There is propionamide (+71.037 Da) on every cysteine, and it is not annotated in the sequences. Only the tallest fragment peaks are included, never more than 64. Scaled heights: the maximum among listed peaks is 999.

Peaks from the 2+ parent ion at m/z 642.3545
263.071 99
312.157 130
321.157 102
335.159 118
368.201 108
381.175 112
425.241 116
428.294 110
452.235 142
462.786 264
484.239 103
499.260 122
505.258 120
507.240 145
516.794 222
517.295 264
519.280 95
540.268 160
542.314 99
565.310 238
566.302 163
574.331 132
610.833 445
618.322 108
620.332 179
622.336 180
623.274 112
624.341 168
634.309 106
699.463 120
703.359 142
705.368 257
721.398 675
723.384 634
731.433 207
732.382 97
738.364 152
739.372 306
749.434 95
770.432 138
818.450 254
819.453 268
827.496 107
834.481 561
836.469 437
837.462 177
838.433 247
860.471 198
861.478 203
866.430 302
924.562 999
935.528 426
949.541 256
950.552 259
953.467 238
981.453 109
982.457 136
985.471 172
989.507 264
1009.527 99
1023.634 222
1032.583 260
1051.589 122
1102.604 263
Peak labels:
335.159 y(3)
516.794 b(10)-H2O 2+
517.295 b(10)-NH3 2+
565.310 b(5)
622.336 b(6)
705.368 b(7)-H2O
723.384 b(7)
836.469 b(8)
1032.583 b(10)-H2O
Candidate: SIHNLGTILTTN [strong, 85%]
Theoretical neutral mass: 1282.6881 Da
Intensity explained: 19%
Bond coverage: 5 of 11
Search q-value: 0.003
From protein: Tripartite motif-containing protein 2 (TRIM2, Q9C040)
Species: Homo sapiens
Measured neutral mass: 1282.694 Da
Peptide ends: one end was not made by the enzyme
Order not shown by the fragments: S1-L5, T10-N12

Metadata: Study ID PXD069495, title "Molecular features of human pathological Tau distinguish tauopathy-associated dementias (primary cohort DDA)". Sample source (organism): Homo sapiens. Experimental condition: material: cerebral cortex; clinical group: chronic traumatic encephalopathy; extract: sarkosyl-insoluble fraction. Protease for the digest: trypsin. The mass spectrometer used for acquisition was timsTOF Pro.